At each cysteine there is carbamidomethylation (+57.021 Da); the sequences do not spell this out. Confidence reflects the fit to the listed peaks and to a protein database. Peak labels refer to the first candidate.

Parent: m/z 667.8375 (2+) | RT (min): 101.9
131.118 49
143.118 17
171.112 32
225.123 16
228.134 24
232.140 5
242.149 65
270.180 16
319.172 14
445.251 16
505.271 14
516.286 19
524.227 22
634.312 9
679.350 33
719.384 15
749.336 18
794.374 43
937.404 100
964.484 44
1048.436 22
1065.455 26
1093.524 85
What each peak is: y11 (1093.524); b2 (242.149); y10 (964.484); y8 (794.374); y7 (679.350); int. GL (171.112); y6 (516.286); int. GL-CO (143.118); b2-NH3 (225.123); y5 (445.251); y2 (232.140)
Assignment: LQEGLDYAGGVGR
P(correct): 99%
PTMs: none | Chemical formula: C57H91N17O20 | Theoretical neutral mass: 1333.6626 Da | Precursor mass error: -1.6 ppm | Intensity explained: 53% | Cleavages seen: 7 of 12 | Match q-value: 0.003 | Source protein: Metal-pseudopaline receptor CntO (PP_3155, Q88I46) | Residues: 92-104 | Organism: Pseudomonas putida | Residues the ladder does not order: L1-Q2, G4-L5, G9-V11, G12-R13

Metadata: Taxon: Pseudomonas putida KT2440. The sample: strain: PaW85 (KT2440 isogenic); material: whole cells; genotype: rluA deletion; medium: M9 glucose + casamino acids; time: mid-log phase. The proteins underwent trypsin digestion. Which instrument? LTQ Orbitrap XL.